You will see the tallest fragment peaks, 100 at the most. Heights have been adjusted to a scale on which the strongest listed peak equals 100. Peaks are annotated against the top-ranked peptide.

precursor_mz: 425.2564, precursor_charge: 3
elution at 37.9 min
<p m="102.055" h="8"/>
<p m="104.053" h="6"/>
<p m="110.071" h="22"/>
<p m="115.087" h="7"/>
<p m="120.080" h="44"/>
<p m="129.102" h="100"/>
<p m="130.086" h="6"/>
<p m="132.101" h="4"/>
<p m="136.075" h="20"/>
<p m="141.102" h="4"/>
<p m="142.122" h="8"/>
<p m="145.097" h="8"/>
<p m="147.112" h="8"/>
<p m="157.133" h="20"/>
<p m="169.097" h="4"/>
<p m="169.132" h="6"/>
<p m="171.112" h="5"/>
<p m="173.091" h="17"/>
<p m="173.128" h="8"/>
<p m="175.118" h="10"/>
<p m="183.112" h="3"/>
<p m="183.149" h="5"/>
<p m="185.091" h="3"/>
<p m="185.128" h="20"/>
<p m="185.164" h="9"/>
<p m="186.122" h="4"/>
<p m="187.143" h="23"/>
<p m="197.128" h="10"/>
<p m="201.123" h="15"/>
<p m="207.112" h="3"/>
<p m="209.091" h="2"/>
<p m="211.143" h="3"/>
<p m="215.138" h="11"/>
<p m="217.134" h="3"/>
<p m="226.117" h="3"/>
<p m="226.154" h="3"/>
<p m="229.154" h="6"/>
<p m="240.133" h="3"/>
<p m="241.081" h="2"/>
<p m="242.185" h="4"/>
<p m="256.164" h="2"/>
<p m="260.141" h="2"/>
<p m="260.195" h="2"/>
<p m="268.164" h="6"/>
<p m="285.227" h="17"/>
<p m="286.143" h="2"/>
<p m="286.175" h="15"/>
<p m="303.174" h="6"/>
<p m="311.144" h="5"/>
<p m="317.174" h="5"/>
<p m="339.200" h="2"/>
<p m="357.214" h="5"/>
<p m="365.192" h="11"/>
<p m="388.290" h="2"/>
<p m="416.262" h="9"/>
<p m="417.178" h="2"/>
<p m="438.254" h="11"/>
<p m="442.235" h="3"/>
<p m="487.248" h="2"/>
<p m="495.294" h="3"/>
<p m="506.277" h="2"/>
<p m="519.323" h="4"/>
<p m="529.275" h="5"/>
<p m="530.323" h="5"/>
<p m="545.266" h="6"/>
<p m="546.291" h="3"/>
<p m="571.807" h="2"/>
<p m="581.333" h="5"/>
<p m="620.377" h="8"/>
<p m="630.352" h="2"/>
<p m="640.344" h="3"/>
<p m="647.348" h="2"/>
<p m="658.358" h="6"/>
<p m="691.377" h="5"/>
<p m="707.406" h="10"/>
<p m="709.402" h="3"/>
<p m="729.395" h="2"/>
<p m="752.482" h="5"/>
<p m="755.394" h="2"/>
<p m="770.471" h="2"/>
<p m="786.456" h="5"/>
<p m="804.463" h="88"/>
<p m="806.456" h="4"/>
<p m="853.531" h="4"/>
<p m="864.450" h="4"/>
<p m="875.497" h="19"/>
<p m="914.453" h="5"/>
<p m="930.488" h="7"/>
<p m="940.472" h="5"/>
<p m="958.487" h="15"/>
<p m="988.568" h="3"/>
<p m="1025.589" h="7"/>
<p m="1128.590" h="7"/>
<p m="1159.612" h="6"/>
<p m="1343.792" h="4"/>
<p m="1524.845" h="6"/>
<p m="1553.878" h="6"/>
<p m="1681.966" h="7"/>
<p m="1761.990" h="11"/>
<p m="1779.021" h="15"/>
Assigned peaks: y_1+ +K 147.112 | y_2+ +I 260.195 | y_3+ +K 388.290 | y_4+ +M 519.323 | y_5+ +T 620.377 | y_6+ +S 707.406 | y_7+ +P 804.463 | y_8+ +A 875.497 | y_8++ 438.254 | y_9+ +L 988.568 | b_2+ +IT 215.138 | b_3+ +A 286.175 | y_1-H2O+ 129.102 | y_1-NH3+ 130.086 | y_2-H2O+ 242.185 | y_7-H2O+ 786.456 | b_2-H2O+ 197.128 | b_3-H2O+ 268.164 | a_2+ 187.143 | int ALA 256.164 | int TALA 357.214 | int PSTM 417.178 | int PSTMKI 658.358 | imm M 104.053
First choice: ITALAPSTMKIK (confidence 99%)
Modified residues: none
Calculated monoisotopic mass: 1272.7475 Da
Mass error: -0.1 ppm
Backbone bonds with an ion: 10 of 11
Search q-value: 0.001
Residues the ladder does not order: I1-T2

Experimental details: Origin (species): Mus musculus. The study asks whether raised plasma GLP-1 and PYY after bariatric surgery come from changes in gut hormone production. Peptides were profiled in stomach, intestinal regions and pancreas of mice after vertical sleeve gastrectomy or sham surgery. The sample: extract: 80% acetonitrile supernatant, HLB solid phase extraction, reduced and alkylated peptides. No protease was added before measurement. The instrument used was Q Exactive.